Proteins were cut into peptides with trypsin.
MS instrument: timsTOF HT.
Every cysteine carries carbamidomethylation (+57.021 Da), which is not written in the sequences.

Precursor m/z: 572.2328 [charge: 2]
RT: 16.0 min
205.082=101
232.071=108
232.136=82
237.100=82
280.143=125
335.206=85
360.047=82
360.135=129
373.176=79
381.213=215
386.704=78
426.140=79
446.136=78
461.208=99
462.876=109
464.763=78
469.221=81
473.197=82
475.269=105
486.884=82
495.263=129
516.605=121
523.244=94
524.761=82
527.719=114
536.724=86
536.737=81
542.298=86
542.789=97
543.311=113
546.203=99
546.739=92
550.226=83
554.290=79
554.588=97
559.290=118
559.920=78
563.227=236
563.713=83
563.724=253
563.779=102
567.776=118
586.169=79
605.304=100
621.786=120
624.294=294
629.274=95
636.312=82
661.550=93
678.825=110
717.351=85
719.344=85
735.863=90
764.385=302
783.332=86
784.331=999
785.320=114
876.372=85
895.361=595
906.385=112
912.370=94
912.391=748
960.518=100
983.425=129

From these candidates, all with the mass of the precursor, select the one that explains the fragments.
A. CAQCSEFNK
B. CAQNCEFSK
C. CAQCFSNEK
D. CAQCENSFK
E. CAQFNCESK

Choice D, CAQCENSFK.

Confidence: 0.99
Assigned peaks: 232.07: b2, 360.14: b3, 381.21: y3, 495.26: y4, 563.23: prec-H2O 2+, 563.71: prec-NH3 2+, 563.72: prec-H2O 2+ isotope, 624.29: y5, 784.33: y6, 895.36: y7-NH3, 912.39: y7, 983.43: y8